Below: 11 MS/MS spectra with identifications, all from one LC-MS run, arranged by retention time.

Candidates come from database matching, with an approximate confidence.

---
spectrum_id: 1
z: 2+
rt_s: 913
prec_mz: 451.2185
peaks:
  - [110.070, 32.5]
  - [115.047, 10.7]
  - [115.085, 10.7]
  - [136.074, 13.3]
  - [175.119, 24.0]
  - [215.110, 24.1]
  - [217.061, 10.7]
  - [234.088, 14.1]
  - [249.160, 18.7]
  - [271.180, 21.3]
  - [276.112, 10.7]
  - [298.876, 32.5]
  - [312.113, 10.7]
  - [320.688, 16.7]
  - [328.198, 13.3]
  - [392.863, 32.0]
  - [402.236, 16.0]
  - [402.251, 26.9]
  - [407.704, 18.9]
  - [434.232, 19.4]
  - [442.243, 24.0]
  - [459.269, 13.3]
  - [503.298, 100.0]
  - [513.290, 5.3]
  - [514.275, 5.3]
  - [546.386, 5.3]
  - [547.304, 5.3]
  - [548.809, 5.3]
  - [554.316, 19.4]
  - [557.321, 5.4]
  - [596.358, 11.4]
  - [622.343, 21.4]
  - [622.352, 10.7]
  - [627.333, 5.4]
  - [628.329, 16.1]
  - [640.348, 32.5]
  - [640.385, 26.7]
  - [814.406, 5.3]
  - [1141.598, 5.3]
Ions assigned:
175.119 → y1
402.251 → y4
503.298 → y5
640.348 → y6
814.406 → y7
407.704 → y7(2+)
215.110 → y2-NH3
328.198 → y3-NH3
622.343 → y6-H2O
234.088 → a2
312.113 → int. C[+71.0371]H
110.070 → imm H
Best candidate: SC[+71.0371]HTGLGR, probability 90%

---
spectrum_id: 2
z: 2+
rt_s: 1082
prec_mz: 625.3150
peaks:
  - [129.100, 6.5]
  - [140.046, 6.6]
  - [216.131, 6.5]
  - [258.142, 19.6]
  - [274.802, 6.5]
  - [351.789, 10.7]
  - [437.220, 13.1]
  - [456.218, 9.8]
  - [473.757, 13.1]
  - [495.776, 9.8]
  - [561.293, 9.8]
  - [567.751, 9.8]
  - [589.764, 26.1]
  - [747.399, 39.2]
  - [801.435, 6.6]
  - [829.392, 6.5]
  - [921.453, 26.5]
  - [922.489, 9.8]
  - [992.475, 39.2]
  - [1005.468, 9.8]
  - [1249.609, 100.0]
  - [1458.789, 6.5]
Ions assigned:
561.293 → y5
747.399 → y7
921.453 → y8
992.475 → y9
258.142 → b3
129.100 → y1-H2O
1249.609 → precursor
Best candidate: TGVAC[+71.0371]SVSQAQK, probability 90%

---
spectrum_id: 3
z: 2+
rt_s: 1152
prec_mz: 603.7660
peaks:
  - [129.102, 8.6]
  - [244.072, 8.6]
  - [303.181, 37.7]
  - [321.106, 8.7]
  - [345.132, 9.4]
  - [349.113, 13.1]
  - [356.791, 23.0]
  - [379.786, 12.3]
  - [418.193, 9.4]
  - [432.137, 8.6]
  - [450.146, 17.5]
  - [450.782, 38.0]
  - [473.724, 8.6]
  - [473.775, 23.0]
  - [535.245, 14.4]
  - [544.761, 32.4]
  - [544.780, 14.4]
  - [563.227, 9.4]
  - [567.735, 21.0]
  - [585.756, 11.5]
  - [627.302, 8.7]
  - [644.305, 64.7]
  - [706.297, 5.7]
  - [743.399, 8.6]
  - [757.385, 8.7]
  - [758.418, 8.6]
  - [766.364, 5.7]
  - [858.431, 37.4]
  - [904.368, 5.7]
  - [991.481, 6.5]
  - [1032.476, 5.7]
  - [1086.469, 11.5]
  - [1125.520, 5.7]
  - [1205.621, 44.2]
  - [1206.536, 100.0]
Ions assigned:
303.181 → y2
644.305 → y5
757.385 → y6
858.431 → y7
1032.476 → y8
450.146 → b3
563.227 → b4
904.368 → b7
432.137 → b3-H2O
321.106 → a2
Best candidate: C[+71.0371]C[+71.0371]TLPEDQR, probability 90%

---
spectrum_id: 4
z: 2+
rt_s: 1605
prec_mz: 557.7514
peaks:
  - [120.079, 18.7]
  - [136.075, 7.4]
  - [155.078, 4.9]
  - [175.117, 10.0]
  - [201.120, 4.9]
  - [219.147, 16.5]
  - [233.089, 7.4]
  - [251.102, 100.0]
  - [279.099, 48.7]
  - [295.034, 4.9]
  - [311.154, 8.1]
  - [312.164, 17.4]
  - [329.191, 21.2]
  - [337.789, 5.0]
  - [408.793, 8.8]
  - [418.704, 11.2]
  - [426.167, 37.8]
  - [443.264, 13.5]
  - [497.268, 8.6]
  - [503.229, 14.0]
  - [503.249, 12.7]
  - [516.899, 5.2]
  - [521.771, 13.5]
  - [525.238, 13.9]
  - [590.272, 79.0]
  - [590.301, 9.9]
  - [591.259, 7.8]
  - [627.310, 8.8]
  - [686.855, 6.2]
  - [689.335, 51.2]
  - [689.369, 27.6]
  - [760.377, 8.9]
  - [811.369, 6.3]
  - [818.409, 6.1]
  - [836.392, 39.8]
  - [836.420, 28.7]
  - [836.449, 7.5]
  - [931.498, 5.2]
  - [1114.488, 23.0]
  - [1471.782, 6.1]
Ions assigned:
175.117 → y1
329.191 → y3
503.249 → y4
590.272 → y5
689.335 → y6
836.420 → y7
418.704 → y7(2+)
279.099 → b2
426.167 → b3
525.238 → b4
312.164 → y3-NH3
818.409 → y7-H2O
251.102 → a2
120.079 → imm F
136.075 → imm Y
Best candidate: DYFVSC[+71.0371]PGR, probability 90%

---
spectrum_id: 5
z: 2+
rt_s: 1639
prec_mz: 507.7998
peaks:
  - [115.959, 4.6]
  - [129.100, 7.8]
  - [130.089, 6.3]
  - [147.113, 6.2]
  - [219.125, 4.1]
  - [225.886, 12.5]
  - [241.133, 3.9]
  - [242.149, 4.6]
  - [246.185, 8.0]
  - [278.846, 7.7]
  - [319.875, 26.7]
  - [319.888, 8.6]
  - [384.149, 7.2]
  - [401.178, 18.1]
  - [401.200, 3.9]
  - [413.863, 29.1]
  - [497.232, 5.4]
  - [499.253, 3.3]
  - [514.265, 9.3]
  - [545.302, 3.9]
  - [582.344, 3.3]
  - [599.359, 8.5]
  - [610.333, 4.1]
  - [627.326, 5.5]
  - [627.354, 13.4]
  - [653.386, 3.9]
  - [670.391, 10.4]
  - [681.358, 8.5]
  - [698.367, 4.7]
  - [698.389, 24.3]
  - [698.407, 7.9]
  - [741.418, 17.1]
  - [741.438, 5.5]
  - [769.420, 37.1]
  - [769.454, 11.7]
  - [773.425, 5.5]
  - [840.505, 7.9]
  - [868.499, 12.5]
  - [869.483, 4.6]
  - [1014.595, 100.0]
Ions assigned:
147.113 → y1
246.185 → y2
401.178 → b3
514.265 → b4
627.354 → b5
698.389 → b6
769.420 → b7
868.499 → b8
130.089 → y1-NH3
840.505 → y8-H2O
384.149 → b3-NH3
497.232 → b4-NH3
610.333 → b5-NH3
681.358 → b6-NH3
599.359 → a5
670.391 → a6
1014.595 → precursor
Best candidate: REDLLAAVK, probability 99%
Bond coverage: 6 of 8 | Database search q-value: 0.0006

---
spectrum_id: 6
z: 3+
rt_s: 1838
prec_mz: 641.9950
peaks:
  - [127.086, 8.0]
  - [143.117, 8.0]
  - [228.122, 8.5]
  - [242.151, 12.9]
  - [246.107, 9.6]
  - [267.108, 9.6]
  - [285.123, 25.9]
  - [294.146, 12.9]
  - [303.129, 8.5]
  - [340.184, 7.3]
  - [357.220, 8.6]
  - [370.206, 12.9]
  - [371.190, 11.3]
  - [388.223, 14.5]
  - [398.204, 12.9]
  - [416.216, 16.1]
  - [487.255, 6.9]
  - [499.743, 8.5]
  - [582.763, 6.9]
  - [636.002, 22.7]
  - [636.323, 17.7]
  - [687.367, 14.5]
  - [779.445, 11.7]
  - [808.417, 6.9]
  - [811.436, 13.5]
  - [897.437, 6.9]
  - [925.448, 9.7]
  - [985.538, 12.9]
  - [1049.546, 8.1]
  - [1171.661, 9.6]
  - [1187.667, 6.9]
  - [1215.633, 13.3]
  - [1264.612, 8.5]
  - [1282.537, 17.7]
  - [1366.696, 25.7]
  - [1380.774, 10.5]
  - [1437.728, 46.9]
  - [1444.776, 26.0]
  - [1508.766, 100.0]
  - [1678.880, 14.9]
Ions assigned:
294.146 → y2
1049.546 → y8
1366.696 → y11
1437.728 → y12
1508.766 → y13
811.436 → y14(2+)
1678.880 → y15
246.107 → b3
303.129 → b4
416.216 → b5
487.255 → b6
1444.776 → y13-CH4SO
285.123 → b4-H2O
398.204 → b5-H2O
388.223 → a5
636.002 → precursor-H2O(3+)
636.323 → precursor-NH3(3+)
242.151 → int. GIA
Best candidate: SGTGIAAMSVM[+15.9949]RPELIM[+15.9949]K, probability 85%; else anything else, probability 15%
Bond coverage: 7 of 17 | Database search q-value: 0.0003

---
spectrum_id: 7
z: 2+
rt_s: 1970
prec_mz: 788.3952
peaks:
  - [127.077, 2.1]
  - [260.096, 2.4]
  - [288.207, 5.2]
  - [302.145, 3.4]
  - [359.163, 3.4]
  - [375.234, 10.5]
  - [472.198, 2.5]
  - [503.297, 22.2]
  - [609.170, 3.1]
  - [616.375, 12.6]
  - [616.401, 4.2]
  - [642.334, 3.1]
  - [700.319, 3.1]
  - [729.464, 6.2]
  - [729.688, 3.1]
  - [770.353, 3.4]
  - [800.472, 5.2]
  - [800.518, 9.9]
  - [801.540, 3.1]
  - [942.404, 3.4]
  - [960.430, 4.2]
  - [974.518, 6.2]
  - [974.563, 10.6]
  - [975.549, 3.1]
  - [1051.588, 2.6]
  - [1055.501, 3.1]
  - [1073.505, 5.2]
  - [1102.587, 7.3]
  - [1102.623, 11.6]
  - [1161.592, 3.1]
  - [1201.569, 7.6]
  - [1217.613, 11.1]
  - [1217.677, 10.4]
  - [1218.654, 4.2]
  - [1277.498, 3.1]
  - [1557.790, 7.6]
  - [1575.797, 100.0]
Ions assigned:
288.207 → y2
375.234 → y3
503.297 → y4
616.375 → y5
729.464 → y6
800.518 → y7
974.563 → y8
1102.587 → y9
1217.613 → y10
359.163 → b4
960.430 → b9
1073.505 → b10
1201.569 → b11
942.404 → b9-H2O
1055.501 → b10-H2O
1575.797 → precursor
Best candidate: GDSVDQC[+71.0371]ALIQSIR, probability 90%

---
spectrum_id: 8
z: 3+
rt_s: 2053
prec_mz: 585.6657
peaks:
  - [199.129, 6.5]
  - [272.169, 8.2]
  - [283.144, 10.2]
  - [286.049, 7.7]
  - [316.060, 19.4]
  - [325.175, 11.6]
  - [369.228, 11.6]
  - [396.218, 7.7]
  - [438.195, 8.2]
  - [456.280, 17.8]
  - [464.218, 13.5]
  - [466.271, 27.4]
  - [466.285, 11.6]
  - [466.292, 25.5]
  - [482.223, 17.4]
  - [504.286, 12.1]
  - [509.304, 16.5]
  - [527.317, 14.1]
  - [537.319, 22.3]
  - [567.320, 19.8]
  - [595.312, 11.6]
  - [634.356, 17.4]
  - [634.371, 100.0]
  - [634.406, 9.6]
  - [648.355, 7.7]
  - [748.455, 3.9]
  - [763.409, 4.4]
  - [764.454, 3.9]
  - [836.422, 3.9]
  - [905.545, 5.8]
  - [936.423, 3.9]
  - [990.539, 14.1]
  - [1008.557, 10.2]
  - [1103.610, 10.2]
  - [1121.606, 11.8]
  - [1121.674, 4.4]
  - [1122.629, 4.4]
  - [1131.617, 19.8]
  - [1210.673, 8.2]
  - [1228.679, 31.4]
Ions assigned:
272.169 → y2
369.228 → y3
466.271 → y4
537.319 → y5
634.371 → y6
1131.617 → y11
1228.679 → y12
456.280 → b5
527.317 → b6
1121.606 → b12
1210.673 → y12-H2O
509.304 → b6-H2O
990.539 → b11-H2O
1103.610 → b12-H2O
482.223 → int. PPEGT
595.312 → int. PPEGTL
Best candidate: AGLTLAPPEGTLPAPPPR, probability 90%
Bond coverage: 8 of 17 | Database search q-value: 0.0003

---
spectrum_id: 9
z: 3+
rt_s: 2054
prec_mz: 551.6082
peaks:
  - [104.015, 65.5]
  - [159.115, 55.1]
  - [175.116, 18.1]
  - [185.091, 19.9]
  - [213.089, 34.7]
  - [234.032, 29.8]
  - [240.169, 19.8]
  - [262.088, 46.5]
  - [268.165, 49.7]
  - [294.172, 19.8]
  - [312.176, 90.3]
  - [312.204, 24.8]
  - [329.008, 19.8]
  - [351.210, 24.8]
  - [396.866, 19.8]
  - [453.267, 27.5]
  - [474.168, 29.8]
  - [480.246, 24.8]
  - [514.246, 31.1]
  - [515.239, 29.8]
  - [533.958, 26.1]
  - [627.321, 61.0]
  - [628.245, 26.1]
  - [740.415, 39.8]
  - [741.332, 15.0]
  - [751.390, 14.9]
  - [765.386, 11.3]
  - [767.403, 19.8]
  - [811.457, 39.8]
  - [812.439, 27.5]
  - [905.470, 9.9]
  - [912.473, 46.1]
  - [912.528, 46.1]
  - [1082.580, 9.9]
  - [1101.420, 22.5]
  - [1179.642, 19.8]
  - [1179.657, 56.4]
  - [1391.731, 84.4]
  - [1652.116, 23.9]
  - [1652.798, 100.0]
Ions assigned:
175.116 → y1
312.176 → y2
514.246 → y4
627.321 → y5
740.415 → y6
811.457 → y7
912.473 → y8
1082.580 → y10
1179.642 → y11
1391.731 → y13
262.088 → b2
474.168 → b4
628.245 → b6
741.332 → b7
213.089 → int. PD
268.165 → int. PGL
480.246 → int. PDPGL
Best candidate: C[+71.0371]SPDPGLTALLSDHR, probability 90%

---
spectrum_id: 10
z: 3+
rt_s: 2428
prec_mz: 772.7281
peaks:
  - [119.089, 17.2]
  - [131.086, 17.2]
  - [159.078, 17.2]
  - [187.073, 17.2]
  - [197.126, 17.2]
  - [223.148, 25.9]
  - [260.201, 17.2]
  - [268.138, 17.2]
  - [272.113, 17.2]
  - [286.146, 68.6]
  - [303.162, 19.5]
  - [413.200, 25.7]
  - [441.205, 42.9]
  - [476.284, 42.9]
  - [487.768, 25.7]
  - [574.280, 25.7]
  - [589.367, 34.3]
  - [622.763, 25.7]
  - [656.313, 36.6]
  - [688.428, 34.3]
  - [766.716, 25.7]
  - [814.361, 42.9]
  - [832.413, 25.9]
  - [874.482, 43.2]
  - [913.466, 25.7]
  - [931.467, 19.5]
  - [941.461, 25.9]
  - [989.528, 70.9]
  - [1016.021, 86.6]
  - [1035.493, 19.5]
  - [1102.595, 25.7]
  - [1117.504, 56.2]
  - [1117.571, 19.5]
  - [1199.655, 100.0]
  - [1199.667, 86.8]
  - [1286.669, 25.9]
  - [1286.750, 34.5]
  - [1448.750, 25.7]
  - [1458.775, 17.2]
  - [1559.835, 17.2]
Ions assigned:
260.201 → y2
589.367 → y5
688.428 → y6
874.482 → y8
989.528 → y9
1102.595 → y10
1199.655 → y11
1286.669 → y12
1458.775 → y14
1559.835 → y15
1016.021 → y19(2+)
187.073 → b2
1117.504 → b11
159.078 → a2
766.716 → precursor-H2O(3+)
Best candidate: GEVPC[+71.0371]TVTTASPLDDAVLSELK, probability 90%

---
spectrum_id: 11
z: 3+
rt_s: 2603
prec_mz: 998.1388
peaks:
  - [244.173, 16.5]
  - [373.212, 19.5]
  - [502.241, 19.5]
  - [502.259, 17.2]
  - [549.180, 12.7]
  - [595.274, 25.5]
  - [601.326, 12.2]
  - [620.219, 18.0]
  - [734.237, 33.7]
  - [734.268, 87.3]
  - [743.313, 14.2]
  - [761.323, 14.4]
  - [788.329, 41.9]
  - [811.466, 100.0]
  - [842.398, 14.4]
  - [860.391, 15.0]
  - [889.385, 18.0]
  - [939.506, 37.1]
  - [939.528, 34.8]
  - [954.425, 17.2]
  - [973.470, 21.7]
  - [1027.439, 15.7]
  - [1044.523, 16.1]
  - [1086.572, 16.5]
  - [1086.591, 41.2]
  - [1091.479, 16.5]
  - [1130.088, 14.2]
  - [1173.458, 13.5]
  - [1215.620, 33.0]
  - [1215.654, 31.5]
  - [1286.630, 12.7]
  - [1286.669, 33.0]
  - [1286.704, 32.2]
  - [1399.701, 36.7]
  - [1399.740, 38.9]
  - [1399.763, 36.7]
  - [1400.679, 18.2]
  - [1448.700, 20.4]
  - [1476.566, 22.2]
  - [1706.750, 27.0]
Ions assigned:
373.212 → y3
502.259 → y4
601.326 → y5
811.466 → y7
939.506 → y8
1086.591 → y9
1215.620 → y10
1286.669 → y11
1399.740 → y12
1130.088 → y20(2+)
549.180 → b4
620.219 → b5
734.268 → b6
1173.458 → b10
1706.750 → b15
1400.679 → y25-H2O(2+)
1476.566 → b13-H2O
Best candidate: C[+71.0371]C[+71.0371]AEANPPAC[+71.0371]YGTVLAEFQPLVEEPK, probability 90%

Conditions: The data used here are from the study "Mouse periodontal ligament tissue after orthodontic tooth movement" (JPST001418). Taxonomy: Mus musculus. PFA-fixed, EDTA-decalcified cryosections, laser microdissection; SDS extraction, in-gel trypsin digestion; nanoLC C18 40-min gradient on TripleTOF 5600+, data-dependent acquisition, triplicate injections; Mascot search, spectral counting. Experimental condition: strain: C57BL/6J; material: periodontal ligament, mesial side (compression); treatment: orthodontic tooth movement (Ni-Ti coil spring, 25 gf); time: 14 days. The protease used was trypsin. For these measurements the instrument was TripleTOF 5600.